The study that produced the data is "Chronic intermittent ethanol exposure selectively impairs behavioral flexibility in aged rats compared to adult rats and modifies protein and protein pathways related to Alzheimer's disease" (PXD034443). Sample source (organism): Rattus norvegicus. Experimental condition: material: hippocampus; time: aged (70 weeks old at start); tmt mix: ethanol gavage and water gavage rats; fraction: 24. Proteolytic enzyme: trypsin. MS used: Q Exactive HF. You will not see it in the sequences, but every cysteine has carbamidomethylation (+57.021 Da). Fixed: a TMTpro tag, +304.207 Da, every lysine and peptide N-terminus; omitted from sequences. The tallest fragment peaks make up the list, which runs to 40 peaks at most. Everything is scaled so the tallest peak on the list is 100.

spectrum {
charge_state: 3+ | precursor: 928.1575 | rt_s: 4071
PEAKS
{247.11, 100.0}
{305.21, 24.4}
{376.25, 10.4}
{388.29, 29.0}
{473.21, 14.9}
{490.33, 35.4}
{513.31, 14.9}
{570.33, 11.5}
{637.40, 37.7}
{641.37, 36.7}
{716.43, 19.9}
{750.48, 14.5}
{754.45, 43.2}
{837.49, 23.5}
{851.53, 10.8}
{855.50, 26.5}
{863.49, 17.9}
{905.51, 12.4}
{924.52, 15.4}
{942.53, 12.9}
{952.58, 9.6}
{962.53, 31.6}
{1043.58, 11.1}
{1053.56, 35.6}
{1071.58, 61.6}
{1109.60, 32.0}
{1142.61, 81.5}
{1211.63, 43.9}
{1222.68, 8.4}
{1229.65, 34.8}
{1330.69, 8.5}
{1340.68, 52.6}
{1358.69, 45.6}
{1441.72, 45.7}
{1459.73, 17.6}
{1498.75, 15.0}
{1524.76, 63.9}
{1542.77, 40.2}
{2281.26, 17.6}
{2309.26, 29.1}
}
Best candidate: AHGALTSEASETTLFGKPEPM [high, 99%]
PTMs: only the fixed ones; Calculated monoisotopic mass: 2781.4504 Da; Mass error: +0.1 ppm; Explained intensity: 84%; Bonds covered: 18 of 20; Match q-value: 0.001; Protein match: G protein-regulated inducer of neurite outgrowth 1 (Gprin1, A0A8I6AJM0); Termini: one end was not made by the enzyme; Stretches of unproven order: P18-E19, P20-M21
Fragment assignments: 247.11 y2; 473.21 y4; 905.51 y5; 962.53 y6; 1109.60 y7; 1222.68 y8; 376.25 b1; 513.31 b2; 570.33 b3; 641.37 b4; 754.45 b5; 855.50 b6; 942.53 b7; 1071.58 b8; 1142.61 b9; 1229.65 b10; 1358.69 b11; 1459.73 b12; 837.49 b6-18; 924.52 b7-18; 1053.56 b8-18; 1211.63 b10-18; 1340.68 b11-18; 1441.72 b12-18; 1542.77 b13-18; 1043.58 a8; 1330.69 a11; 490.33 int(GK); 637.40 int(FGK); 716.43 int(GKPE); 750.48 int(LFGK); 305.21 intact tag